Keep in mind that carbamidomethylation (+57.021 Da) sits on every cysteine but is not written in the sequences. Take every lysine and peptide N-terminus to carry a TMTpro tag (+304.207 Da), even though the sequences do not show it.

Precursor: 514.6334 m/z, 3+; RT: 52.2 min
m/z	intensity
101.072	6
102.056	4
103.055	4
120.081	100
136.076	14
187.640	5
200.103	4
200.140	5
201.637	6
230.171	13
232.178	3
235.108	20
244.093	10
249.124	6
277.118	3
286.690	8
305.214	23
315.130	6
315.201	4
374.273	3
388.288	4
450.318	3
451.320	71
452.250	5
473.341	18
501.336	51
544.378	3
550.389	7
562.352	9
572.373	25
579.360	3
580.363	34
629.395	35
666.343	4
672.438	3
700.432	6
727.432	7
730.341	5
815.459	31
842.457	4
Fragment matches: 451.320 = y1, 580.363 = y2, 727.432 = y3, 842.457 = y4, 501.336 = b2, 572.373 = b3, 629.395 = b4, 700.432 = b5, 815.459 = b6, 562.352 = y2-H2O, 374.273 = a1, 473.341 = a2, 544.378 = a3, 672.438 = a5, 200.103 = int AGA, 244.093 = int GAD, 249.124 = int FE-CO, 277.118 = int FE, 315.130 = int AGAD, 102.056 = Imm-E, 120.081 = Imm-F, 305.214 = intact tag
Putative peptide: PVAGADFEK (99%)
Theoretical neutral mass: 1540.8746 Da
Precursor mass error: +2.4 ppm
Bond coverage: 7 of 8
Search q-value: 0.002
Neutral mass: 1540.878 Da
Order not shown by the fragments: P1-V2

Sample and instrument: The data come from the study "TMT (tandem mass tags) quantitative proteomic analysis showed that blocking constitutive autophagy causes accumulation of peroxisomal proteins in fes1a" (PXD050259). The specimen is from Arabidopsis thaliana. Sample conditions: material: seedlings; medium: MS solid medium. Proteins were digested with trypsin. Fragmentation was carried out by HCD, with Q Exactive HF as the instrument.